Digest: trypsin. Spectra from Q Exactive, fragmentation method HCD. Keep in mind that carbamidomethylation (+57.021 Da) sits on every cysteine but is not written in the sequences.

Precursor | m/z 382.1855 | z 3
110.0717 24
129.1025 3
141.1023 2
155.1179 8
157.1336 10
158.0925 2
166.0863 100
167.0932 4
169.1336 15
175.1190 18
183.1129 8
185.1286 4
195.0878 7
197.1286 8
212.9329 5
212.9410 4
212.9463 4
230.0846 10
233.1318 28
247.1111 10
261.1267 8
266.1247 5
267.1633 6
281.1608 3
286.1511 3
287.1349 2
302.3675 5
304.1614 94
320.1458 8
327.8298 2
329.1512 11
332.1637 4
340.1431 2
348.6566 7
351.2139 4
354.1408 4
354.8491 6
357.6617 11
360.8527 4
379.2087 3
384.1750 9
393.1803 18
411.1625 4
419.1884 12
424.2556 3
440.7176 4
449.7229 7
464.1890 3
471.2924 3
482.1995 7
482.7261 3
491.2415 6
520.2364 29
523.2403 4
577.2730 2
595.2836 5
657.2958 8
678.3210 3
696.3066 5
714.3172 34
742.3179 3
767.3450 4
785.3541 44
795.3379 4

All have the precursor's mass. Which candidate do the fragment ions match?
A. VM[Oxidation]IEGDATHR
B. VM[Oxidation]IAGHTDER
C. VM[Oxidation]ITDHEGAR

Pick B, VM[Oxidation]IAGHTDER. Matched b and y fragment ions: 6 for A, 13 for B and 6 for C.

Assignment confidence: secure
Peak identities:
| m/z | ion |
|---|---|
| 110.0717 | H immonium |
| 157.1336 | IA-CO internal |
| 158.0925 | y1-NH3 |
| 167.0932 | GH-CO internal |
| 175.1190 | y1 |
| 183.1129 | b2-CH4SO |
| 185.1286 | IA internal |
| 195.0878 | GH internal |
| 233.1318 | M[Oxidation]I-CO internal |
| 247.1111 | b2 |
| 261.1267 | M[Oxidation]I internal |
| 266.1247 | AGH internal |
| 286.1511 | y2-H2O |
| 287.1349 | y2-NH3 |
| 304.1614 | y2 |
| 320.1458 | y5-H2O²⁺ |
| 329.1512 | y5²⁺ |
| 332.1637 | M[Oxidation]IA internal |
| 348.6566 | y6-H2O²⁺ |
| 354.1408 | HTD internal |
| 357.6617 | y6²⁺ |
| 360.8527 | p-CH4SO³⁺ |
| 379.2087 | IAGH internal |
| 384.1750 | y7-H2O²⁺ |
| 393.1803 | y7²⁺ |
| 411.1625 | GHTD internal |
| 419.1884 | y3 |
| 424.2556 | b5-CH4SO |
| 440.7176 | y8-H2O²⁺ |
| 449.7229 | y8²⁺ |
| 491.2415 | y9-CH4SO²⁺ |
| 520.2364 | y4 |
| 523.2403 | y9²⁺ |
| 657.2958 | y5 |
| 696.3066 | y6-H2O |
| 714.3172 | y6 |
| 767.3450 | y7-H2O |
| 785.3541 | y7 |